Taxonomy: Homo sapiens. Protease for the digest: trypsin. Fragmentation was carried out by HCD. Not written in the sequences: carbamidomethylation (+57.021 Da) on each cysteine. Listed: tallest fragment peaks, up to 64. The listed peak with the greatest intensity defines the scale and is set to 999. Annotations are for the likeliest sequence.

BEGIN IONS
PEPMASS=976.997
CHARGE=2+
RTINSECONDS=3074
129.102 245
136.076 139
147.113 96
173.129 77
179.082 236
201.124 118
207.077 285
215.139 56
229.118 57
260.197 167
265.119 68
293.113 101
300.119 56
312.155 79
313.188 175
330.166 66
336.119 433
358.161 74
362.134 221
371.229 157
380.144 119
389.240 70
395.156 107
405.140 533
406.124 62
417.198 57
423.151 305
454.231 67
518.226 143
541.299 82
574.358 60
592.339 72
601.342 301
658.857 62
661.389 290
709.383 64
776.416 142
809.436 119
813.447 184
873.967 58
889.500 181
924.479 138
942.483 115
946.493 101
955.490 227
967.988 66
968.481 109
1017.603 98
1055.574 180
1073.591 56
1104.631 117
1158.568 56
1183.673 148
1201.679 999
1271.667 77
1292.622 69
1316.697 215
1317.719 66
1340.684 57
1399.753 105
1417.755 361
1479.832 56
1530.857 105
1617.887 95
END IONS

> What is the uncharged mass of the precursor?
Computed: 1951.979 Da. Method: (m/z − 1.00728) × 2.

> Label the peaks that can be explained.
- y1-H2O, 129.10
- Imm-Y, 136.08
- y1, 147.11
- int(SL-CO), 173.13
- a1, 179.08
- int(SL), 201.12
- b1, 207.08
- int(LT), 215.14
- int(LD), 229.12
- y2, 260.20
- int(DPS), 300.12
- int(ESL-H2O), 312.16
- int(PSK), 313.19
- int(ESL), 330.17
- b2, 336.12
- y3-H2O, 371.23
- y3, 389.24
- a3, 395.16
- b3-H2O, 405.14
- int(SLTD), 417.20
- b3, 423.15
- b4-H2O, 518.23
- int(PSKLD), 541.30
- y5, 574.36
- y11-H2O²⁺, 592.34
- y11²⁺, 601.34
- y12²⁺, 658.86
- y6, 661.39
- y13²⁺, 709.38
- y7, 776.42
- y15²⁺, 809.44
- y16²⁺, 873.97
- y8, 889.50
- parent-H2O²⁺, 967.99
- parent-NH3²⁺, 968.48
- y9, 1017.60
- y10, 1104.63
- y11-H2O, 1183.67
- y11, 1201.68
- y12, 1316.70
- y13-H2O, 1399.75
- y13, 1417.76
- y14, 1530.86
- y15, 1617.89

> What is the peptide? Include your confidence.
[Carbamyl]-YESLTDPSKLDSGKELK
Match confidence: very high, 99%

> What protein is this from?
Heat shock protein HSP 90-beta (HSP90AB1, P08238), residues 56 to 72 (shared; other genes: 2).

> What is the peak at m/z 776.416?
m/z 776.416, ion y7, the last 7 residues (DSGKELK), charge 1+.

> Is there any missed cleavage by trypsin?
2, namely after K9 and K14.